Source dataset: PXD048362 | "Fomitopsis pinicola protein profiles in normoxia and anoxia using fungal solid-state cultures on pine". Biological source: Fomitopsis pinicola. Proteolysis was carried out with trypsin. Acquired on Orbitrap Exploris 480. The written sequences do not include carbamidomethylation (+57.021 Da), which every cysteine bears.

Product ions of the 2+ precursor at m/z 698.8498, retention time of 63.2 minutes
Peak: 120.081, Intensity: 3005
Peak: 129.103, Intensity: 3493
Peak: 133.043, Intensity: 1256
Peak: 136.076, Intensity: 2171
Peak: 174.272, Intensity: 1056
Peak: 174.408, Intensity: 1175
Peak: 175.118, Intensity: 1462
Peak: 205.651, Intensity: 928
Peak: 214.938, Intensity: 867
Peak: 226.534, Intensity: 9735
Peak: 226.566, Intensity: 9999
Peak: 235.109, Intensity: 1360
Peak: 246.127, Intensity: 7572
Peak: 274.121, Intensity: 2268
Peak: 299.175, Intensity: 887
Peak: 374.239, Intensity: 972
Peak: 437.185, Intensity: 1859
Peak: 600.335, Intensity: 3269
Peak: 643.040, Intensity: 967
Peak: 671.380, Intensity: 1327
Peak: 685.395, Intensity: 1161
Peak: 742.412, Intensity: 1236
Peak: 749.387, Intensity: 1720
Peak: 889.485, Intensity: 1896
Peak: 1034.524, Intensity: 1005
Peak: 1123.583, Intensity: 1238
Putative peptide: CLYAFAAPENIK - 99%
Monoisotopic mass: 1395.6857 Da
Neutral mass: 1395.685 Da
Order not fixed by the main ion series: C1-L2, P8-E9, N10-K12
Ion assignments: 120.081 -> F immonium | 129.103 -> y1-H2O | 133.043 -> a1 | 136.076 -> Y immonium | 235.109 -> int YA | 246.127 -> a2 | 274.121 -> b2 | 374.239 -> y3 | 437.185 -> b3 | 600.335 -> y5 | 671.380 -> y6 | 742.412 -> y7 | 889.485 -> y8 | 1123.583 -> y10